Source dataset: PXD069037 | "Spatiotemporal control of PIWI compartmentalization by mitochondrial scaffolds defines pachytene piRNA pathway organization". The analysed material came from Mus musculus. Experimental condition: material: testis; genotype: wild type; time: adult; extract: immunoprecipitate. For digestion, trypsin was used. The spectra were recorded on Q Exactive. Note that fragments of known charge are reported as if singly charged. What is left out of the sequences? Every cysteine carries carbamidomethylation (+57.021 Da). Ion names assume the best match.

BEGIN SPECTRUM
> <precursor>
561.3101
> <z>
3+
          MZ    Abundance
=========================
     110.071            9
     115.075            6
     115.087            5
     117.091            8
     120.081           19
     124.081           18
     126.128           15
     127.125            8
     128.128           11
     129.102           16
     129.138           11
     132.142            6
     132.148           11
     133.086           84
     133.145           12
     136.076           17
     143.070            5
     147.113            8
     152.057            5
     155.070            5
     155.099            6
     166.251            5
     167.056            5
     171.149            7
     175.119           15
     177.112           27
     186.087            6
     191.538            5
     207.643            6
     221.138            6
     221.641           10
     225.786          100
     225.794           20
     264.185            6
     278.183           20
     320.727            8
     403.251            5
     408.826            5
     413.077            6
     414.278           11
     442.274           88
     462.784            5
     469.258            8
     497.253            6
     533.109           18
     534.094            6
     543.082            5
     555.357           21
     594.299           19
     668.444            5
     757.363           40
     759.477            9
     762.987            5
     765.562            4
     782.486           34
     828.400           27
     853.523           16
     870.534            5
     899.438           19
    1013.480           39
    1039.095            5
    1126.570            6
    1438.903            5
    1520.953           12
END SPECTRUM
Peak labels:
147.113  y1+ +K
442.274  b4+
221.641  b4++
555.357  b5+ +L
278.183  b5++
668.444  b6+ +L
129.102  y1-H2O+
414.278  a4+
120.081  imm F
136.076  imm Y
Peptide candidates:
- DVKVLLENYGKFEK | 90%
PTMs: none
Error: -0.1 ppm
Matched intensity: 22%
Bonds covered: 4 of 13
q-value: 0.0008
Protein match: NACHT, LRR and PYD domains-containing protein 3 (Nlrp3, Q8R4B8)
Organism: Mus musculus
Measured neutral mass: 1680.908 Da
Order not fixed by the main ion series: D1-V4, E7-E13